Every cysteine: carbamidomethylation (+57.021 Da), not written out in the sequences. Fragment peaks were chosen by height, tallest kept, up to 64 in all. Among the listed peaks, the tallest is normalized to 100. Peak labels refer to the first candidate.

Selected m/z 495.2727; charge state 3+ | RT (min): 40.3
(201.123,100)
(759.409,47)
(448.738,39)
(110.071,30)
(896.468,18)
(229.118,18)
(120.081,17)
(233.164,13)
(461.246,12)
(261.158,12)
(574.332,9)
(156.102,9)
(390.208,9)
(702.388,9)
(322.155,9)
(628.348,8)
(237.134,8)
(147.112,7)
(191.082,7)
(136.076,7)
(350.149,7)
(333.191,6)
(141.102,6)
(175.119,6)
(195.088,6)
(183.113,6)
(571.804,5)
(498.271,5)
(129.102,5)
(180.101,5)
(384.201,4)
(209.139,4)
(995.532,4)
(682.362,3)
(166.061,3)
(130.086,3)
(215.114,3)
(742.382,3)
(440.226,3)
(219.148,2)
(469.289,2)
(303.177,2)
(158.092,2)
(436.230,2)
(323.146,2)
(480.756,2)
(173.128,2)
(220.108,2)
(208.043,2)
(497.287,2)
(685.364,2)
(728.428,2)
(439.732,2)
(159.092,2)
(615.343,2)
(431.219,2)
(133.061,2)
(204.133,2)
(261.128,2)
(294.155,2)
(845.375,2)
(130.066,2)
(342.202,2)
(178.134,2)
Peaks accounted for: imm. H = 110.071; imm. F = 120.081; y1-NH3 = 158.092; y1 = 175.119; HG internal = 195.088; a2 = 201.123; VH-CO internal = 209.139; y2-NH3 = 215.114; b2 = 229.118; LF-CO internal = 233.164; VH internal = 237.134; LF internal = 261.158; VHG internal = 294.155; y3 = 303.177; HGQ internal = 323.146; b3 = 342.202; FVH internal = 384.201; y4 = 390.208; HGQI internal = 436.230; y9-H2O++ = 439.732; y9-NH3++ = 440.226; y9++ = 448.738; y5 = 461.246; LFVH internal = 497.287; y10++ = 498.271; y11++ = 571.804; y6 = 574.332; y12++ = 628.348; y7-NH3 = 685.364; y7 = 702.388; y8-NH3 = 742.382; y8 = 759.409; y9 = 896.468; y10 = 995.532
Best candidate: DILFVHGQIASAGR (very high, 99%)
Molecular formula: C66H106N20O19; Matched intensity: 78%; Bonds covered: 11 of 13; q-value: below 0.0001; Residues whose order the peaks leave open: D1-I2, A12-G13

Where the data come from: Protein cleavage by trypsin. MS instrument: Q Exactive | fragmentation: HCD.